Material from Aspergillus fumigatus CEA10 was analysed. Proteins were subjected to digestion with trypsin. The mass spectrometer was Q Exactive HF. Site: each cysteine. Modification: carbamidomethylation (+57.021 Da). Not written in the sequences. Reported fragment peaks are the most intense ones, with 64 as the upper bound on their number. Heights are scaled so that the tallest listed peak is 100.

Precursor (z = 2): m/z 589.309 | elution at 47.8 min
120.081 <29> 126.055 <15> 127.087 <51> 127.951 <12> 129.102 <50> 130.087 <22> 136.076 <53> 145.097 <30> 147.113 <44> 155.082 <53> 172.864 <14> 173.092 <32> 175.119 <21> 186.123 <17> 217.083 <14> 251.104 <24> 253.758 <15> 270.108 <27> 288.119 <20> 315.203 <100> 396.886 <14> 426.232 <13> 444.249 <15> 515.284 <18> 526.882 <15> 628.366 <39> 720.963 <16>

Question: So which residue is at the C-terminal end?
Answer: K (lysine).

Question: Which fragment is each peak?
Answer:
ion	m/z
y_1-H2O	129.10
y_1-NH3	130.09
Imm-Y	136.08
a_2	145.10
y_1	147.11
b_2-H2O	155.08
b_2	173.09
int TD	217.08
b_3-H2O	270.11
b_3	288.12
y_3	315.20
y_4-H2O	426.23
y_4	444.25
y_5	515.28
y_6	628.37

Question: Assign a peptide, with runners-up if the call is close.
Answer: ATDYVLAEPAK
Chance of being right: 99%

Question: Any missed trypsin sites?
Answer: No missed sites.

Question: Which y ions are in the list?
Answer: y1, y3, y4, y5 and y6.

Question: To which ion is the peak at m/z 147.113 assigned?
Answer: Ion y_1 is the peak at m/z 147.113: the last residue (K), charge 1+.

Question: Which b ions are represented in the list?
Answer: b2 and b3.